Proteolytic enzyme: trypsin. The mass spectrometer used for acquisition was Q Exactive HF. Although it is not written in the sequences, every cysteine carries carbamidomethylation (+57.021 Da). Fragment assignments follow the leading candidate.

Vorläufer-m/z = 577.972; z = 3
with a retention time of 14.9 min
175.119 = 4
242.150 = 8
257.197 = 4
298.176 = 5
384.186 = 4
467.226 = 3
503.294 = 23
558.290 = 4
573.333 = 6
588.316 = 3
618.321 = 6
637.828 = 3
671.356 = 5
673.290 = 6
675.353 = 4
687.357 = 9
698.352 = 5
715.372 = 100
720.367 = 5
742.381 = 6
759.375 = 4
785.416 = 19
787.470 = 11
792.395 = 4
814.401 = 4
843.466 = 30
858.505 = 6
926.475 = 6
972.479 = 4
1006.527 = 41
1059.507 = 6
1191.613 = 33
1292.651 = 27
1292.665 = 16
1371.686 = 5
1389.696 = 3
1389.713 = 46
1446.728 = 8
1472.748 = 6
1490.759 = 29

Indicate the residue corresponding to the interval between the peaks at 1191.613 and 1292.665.
With a residue mass of 101.048, threonine (T) matches the gap of 101.052.

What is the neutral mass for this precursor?
1730.894 Da = 3 × (m/z − 1.00728).

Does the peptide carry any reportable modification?
No modifications to list.

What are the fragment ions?
y1 +R = 175.12 | y5 = 503.29 | y6 +D = 618.32 | y7 +P = 715.37 | y8 +K = 843.47 | y9 +Y = 1006.53 | y11 +GQ = 1191.61 | y12 +T = 1292.67 | y13 +P = 1389.71 | y14 +T = 1490.76 | b2 +LQ = 242.15 | y7-NH3 = 698.35 | y12-H2O^2+ = 637.83 | y14-H2O = 1472.75 | internal PTGQ = 384.19

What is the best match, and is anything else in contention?
LQTPTGQYKPDSGALR (confidence 0.99)

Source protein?
PsbP C-terminal domain-containing protein (CHLRE_08g362900v5, A0A2K3DGM6), residues 237 to 252.